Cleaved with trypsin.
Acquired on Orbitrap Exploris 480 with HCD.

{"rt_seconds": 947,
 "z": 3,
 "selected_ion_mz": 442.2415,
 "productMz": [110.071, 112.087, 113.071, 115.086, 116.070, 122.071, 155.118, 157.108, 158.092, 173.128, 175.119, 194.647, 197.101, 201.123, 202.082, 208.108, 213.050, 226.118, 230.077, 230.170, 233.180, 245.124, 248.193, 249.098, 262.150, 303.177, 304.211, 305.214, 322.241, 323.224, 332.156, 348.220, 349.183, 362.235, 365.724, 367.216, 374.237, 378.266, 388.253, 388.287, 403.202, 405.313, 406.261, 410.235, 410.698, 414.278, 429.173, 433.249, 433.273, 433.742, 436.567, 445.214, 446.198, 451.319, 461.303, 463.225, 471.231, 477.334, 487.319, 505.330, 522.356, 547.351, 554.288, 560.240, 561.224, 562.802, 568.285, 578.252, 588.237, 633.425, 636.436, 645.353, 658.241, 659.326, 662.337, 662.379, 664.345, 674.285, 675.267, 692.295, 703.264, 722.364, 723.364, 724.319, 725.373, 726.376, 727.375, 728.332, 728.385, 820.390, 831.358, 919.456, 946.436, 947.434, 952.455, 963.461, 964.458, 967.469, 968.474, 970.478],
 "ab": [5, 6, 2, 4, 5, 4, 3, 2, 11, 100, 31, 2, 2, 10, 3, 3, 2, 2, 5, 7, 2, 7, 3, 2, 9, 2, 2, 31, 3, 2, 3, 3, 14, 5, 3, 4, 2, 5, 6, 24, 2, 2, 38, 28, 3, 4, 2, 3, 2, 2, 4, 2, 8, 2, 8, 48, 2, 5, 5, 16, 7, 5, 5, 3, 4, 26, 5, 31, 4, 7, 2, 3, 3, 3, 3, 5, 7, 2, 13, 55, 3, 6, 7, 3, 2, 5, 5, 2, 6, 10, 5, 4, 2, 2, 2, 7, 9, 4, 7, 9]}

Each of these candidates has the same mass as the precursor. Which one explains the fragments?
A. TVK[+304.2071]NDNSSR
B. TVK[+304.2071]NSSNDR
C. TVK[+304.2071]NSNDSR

A.

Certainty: high
Fragment assignments:
R-NH3 immonium: 112.09
y1-H2O: 157.11
y1-NH3: 158.09
a2: 173.13
y1: 175.12
b2: 201.12
internal-NS: 202.08
internal-ND: 230.08
y2-NH3: 245.12
y2: 262.15
cleaved tag: 305.21
y3-NH3: 332.16
y3: 349.18
b4-NH3++: 365.72
b4++: 374.24
parent-NH3+++: 436.57
y4-H2O: 445.21
y4-NH3: 446.20
y4: 463.23
internal-K[+304.2071]N: 547.35
y7-NH3++: 554.29
y5-H2O: 560.24
y5-NH3: 561.22
y7++: 562.80
y5: 578.25
b3: 633.43
internal-K[+304.2071]ND: 662.38
y6-H2O: 674.29
y6-NH3: 675.27
y6: 692.30